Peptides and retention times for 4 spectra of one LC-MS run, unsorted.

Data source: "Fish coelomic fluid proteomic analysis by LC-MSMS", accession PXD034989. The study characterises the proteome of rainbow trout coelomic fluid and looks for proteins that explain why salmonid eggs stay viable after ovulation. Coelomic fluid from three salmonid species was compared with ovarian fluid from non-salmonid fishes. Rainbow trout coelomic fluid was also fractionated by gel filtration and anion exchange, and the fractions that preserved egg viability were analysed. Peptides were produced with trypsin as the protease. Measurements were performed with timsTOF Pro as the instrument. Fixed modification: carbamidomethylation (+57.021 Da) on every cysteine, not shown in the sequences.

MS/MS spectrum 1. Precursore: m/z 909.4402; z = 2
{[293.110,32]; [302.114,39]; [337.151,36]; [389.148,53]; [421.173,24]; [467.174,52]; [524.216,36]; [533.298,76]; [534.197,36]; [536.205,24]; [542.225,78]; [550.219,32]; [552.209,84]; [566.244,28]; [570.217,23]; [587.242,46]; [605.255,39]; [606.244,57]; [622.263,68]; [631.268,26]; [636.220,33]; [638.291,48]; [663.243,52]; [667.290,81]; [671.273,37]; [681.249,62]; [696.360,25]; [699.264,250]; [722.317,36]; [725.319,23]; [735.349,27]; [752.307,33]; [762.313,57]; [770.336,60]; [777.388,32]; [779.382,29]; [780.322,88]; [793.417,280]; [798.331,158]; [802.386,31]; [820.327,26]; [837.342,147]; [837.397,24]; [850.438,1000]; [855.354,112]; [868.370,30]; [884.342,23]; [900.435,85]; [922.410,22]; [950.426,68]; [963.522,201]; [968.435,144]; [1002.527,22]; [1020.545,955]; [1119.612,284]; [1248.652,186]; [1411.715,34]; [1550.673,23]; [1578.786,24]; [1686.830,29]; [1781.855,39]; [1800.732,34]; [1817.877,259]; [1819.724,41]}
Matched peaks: 533.298: y5, 696.360: y6 +Y, 793.417: y7 +P, 850.438: y8 +G, 963.522: y9 +I, 1020.545: y10 +G, 1119.612: y11 +V, 1248.652: y12 +E, 1411.715: y13 +Y, 1686.830: y16 +TSS, 570.217: b5, 699.264: b6 +E, 798.331: b7 +V, 855.354: b8 +G, 968.435: b9 +I, 1002.527: y10-H2O, 302.114: b3-H2O, 389.148: b4-H2O, 552.209: b5-H2O, 681.249: b6-H2O, 780.322: b7-H2O, 837.342: b8-H2O, 950.426: b9-H2O, 542.225: a5, 770.336: a7, 900.435: precursor-H2O²⁺, 1817.877: precursor, 293.110: int. YE, 467.174: int. SSYE
Potential peptides:
1. MTSSYEVGIGPYGSITR	99%
RT: 61.8 min

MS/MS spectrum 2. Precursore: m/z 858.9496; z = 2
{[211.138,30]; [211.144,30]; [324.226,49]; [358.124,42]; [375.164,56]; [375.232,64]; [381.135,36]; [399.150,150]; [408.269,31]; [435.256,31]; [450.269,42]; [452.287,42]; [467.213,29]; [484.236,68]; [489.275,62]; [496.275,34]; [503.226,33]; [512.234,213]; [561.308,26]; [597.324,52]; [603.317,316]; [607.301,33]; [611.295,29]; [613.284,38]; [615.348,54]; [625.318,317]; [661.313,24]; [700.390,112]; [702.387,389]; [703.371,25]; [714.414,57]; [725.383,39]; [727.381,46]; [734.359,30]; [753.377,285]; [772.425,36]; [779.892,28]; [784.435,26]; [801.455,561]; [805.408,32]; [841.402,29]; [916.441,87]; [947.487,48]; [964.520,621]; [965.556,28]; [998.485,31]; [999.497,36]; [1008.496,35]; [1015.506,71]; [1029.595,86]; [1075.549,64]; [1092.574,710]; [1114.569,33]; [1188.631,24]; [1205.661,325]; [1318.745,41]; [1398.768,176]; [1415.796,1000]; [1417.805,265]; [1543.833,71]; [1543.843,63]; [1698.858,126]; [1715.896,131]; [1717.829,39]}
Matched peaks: 375.232: y3 +SLR, 489.275: y4 +N, 603.317: y5 +N, 702.387: y6 +V, 801.455: y7 +V, 964.520: y8 +Y, 1092.574: y9 +Q, 1205.661: y10 +L, 1318.745: y11 +L, 1415.796: y12 +P, 399.150: b4, 512.234: b5 +L, 625.318: b6 +L, 753.377: b7 +Q, 916.441: b8 +Y, 1015.506: b9 +V, 1114.569: b10 +V, 784.435: y7-NH3, 947.487: y8-NH3, 1075.549: y9-NH3, 1188.631: y10-NH3, 1398.768: y12-NH3, 381.135: b4-H2O, 607.301: b6-H2O, 998.485: b9-NH3, 484.236: a5, 597.324: a6, 725.383: a7, 211.144: int. PL, 324.226: int. PLL, 452.287: int. PLLQ, 615.348: int. PLLQY, 714.414: int. PLLQYV, 999.497: b9-NH3 iso1
Potential peptides:
1. GDEPLLQYVVNNSLR	99%
RT: 81.5 min

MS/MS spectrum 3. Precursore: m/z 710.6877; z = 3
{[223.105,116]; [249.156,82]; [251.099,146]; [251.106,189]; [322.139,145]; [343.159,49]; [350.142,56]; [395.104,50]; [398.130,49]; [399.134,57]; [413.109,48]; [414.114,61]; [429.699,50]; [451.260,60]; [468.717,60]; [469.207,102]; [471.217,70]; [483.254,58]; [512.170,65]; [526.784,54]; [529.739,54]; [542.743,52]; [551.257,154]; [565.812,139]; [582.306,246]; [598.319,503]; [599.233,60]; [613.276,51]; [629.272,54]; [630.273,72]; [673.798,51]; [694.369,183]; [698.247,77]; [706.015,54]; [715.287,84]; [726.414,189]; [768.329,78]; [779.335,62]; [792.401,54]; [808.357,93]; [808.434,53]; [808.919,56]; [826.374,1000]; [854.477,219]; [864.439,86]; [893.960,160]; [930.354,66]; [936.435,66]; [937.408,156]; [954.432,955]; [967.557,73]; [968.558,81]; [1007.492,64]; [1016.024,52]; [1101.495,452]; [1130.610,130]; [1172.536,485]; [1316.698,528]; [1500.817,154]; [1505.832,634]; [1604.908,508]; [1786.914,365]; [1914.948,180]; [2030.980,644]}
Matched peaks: 598.319: y6, 726.414: y7 +K, 854.477: y8 +Q, 967.557: y9 +L, 1130.610: y10 +Y, 565.812: y10²⁺, 1316.698: y11 +W, 694.369: y12²⁺ +A, 1500.817: y13 +L, 808.434: y14²⁺ +D, 1786.914: y16 +GN, 893.960: y16²⁺, 2030.980: y18 +DE, 483.254: y5-H2O, 343.159: int. NDL, 968.558: y9 iso1
Potential peptides:
1. VDEGNDLAWYLQKPGEAPK	99%
RT: 61.0 min

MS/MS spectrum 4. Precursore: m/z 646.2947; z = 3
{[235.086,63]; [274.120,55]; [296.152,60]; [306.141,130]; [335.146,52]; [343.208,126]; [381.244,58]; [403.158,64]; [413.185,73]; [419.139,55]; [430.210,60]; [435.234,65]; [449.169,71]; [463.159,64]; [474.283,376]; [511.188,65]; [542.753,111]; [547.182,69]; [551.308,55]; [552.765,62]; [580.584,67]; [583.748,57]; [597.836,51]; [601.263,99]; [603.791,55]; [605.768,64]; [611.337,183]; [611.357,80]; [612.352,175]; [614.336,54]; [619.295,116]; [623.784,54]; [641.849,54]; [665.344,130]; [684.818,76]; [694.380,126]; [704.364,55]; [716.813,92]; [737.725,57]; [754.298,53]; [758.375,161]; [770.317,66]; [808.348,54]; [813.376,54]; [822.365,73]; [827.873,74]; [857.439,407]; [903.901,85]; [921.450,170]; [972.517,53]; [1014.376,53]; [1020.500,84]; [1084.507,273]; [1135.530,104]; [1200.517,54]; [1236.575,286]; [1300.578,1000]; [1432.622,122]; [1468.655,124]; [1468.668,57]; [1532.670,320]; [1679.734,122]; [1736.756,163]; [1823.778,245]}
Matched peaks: 474.283: y3 +WIR, 611.337: y4 +H, 758.375: y5 +M[Oxidation], 921.450: y6 +Y, 1084.507: y7 +Y, 542.753: y7²⁺, 1300.578: y9 +TD, 1532.670: y11 +TM, 1679.734: y12 +F, 1736.756: y13 +G, 1823.778: y14 +S, 694.380: y5-CH4SO, 857.439: y6-CH4SO, 1020.500: y7-CH4SO, 1135.530: y8-CH4SO, 1236.575: y9-CH4SO, 1468.668: y11-CH4SO, 903.901: y14-NH3²⁺, 619.295: b6-H2O, 449.169: int. TMTD, 511.188: int. MTDY
Potential peptides:
1. ISGFTMTDYYM[Oxidation]HWIR	99%
RT: 75.5 min